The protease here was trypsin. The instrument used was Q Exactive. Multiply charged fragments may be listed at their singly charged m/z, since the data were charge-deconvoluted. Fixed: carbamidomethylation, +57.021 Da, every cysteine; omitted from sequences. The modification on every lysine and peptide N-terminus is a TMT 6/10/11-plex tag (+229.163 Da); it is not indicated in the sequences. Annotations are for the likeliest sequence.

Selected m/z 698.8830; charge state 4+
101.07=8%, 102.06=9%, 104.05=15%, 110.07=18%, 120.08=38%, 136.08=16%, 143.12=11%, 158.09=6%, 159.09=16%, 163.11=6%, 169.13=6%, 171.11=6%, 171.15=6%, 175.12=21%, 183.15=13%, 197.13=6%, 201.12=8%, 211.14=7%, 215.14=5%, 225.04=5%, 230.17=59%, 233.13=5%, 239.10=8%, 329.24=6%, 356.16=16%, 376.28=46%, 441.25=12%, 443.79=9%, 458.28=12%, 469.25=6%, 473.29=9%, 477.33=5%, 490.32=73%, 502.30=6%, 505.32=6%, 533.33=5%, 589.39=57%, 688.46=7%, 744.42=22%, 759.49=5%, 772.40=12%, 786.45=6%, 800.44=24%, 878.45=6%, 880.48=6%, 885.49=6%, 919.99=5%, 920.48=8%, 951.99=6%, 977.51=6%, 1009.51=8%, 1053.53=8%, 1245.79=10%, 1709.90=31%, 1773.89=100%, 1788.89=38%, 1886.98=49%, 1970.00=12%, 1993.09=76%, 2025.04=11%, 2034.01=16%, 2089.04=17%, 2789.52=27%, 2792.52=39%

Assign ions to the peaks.
| m/z | ion |
|---|---|
| 376.28 | y1+ |
| 490.32 | y2+ |
| 589.39 | y3+ |
| 688.46 | y4+ |
| 759.49 | y5+ |
| 329.24 | b1+ |
| 458.28 | b2+ |
| 772.40 | b5+ |
| 885.49 | b6+ |
| 1773.89 | b13+ |
| 1886.98 | b14+ |
| 2034.01 | b15+ |
| 473.29 | y2-NH3+ |
| 1709.90 | b13-CH4SO+ |
| 878.45 | b13-H2O++ |
| 1970.00 | b15-CH4SO+ |
| 101.07 | Q immonium |
| 102.06 | E immonium |
| 104.05 | M immonium |
| 230.17 | whole tag |

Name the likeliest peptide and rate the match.
VEGQELLVM[+15.9949]REEDIM[+15.9949]AVVNK
Posterior probability: 90%
Not ruled out: none

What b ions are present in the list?
b1, b2, b5, b6, b13, b14 and b15.

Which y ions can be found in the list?
y1, y2, y3, y4 and y5.